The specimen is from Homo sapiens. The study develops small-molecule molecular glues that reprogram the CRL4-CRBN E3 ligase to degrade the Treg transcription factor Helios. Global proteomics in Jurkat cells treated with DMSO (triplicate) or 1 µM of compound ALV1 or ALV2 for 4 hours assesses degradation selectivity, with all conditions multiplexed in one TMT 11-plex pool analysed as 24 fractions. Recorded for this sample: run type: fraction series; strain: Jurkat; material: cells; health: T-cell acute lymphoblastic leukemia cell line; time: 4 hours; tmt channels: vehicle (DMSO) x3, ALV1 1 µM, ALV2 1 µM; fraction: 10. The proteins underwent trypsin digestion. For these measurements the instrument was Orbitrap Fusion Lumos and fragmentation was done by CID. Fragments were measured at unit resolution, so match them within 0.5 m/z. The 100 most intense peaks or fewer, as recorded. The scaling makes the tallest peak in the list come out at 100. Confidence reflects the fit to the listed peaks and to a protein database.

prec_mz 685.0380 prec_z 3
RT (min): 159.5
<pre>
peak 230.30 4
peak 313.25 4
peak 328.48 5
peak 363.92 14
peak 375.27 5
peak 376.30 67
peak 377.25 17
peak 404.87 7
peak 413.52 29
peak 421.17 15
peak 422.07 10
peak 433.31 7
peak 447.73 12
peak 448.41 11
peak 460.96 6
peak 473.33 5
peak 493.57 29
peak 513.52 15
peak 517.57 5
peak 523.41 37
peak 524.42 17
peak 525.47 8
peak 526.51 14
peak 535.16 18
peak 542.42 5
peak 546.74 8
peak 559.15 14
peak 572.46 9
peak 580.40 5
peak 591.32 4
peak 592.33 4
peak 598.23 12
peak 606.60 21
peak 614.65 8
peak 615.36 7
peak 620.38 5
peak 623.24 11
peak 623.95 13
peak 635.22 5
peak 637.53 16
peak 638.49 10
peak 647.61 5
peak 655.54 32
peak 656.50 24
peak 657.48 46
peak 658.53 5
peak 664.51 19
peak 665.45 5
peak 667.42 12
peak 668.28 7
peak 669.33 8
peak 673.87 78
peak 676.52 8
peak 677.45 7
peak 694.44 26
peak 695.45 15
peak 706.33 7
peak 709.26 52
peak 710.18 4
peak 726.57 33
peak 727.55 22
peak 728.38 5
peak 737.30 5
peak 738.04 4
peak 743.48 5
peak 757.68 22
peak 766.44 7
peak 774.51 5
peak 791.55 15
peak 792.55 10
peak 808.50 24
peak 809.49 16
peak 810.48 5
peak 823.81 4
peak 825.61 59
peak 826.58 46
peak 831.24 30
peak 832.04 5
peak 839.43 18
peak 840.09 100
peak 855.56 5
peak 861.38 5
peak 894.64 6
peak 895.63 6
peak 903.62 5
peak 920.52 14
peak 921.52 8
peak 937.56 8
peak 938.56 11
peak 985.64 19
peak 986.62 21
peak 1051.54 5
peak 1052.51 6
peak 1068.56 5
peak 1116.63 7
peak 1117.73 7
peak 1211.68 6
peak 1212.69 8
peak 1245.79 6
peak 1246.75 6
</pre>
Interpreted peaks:
- b5(2+), 363.92
- y1, 376.30
- y1+i, 377.25
- b6(2+), 413.52
- b7(2+), 493.57
- y2, 523.41
- y7(2+), 535.16
- b3, 542.42
- b8(2+), 559.15
- y3-NH3, 620.38
- b9(2+), 623.24
- y3, 637.53
- b4, 655.54
- y9(2+), 664.51
- y4, 694.44
- y4+i, 695.45
- b11(2+), 709.26
- b5, 726.57
- y5, 808.50
- y5+i, 809.49
- b6, 825.61
- b13(2+), 839.43
- y6-NH3, 920.52
- y6-NH3+i, 921.52
- y6, 937.56
- b7, 985.64
- y7-NH3, 1051.54
- y7, 1068.56
- b8, 1116.63
- b9, 1245.79
Top hit: (+229.16)-IQAIAVC(+57.02)MENGNFK(+229.16)
Certainty: 0.99
Other contenders: nothing close
Error: +1.0 ppm
Bond coverage: 11 of 13
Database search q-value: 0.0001
Protein: Telomeric repeat-binding factor 1 (TERF1, P54274)
Organism: Homo sapiens